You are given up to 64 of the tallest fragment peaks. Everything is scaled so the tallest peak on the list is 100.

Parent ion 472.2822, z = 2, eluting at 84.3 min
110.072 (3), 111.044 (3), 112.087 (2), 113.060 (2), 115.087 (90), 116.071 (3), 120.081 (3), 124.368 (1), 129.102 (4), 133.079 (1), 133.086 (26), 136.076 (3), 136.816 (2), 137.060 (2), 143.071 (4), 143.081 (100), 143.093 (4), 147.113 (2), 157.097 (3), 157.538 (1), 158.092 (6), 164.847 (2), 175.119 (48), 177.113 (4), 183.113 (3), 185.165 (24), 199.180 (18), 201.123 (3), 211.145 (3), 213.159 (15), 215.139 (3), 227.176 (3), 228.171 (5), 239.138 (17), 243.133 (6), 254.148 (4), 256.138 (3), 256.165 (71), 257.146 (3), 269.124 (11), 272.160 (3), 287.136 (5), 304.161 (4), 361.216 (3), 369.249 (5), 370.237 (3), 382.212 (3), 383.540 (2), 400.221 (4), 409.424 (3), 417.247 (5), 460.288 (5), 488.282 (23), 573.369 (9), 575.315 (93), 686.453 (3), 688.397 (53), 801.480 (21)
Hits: {"AALLM(+15.99)PRR": "tentative"}
Observed mass: 942.550 Da
Assignments: 112.09 is imm R-NH3; 115.09 is a2; 143.08 is b2; 158.09 is y1-NH3; 175.12 is y1; 199.18 is internal-LL-CO; 227.18 is internal-LL; 228.17 is a3; 256.17 is b3; 369.25 is b4; 575.32 is y4; 688.40 is y5; 801.48 is y6

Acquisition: Sampled organism(s): Homo sapiens. Conditions of this sample: strain: HEK293T; material: cells; genotype: control shRNA; treatment: RAD52-FLAG bait; extract: anti-FLAG immunoprecipitation. Cleaved with trypsin. The peptide ions were fragmented by HCD; the mass spectrometer was Q Exactive.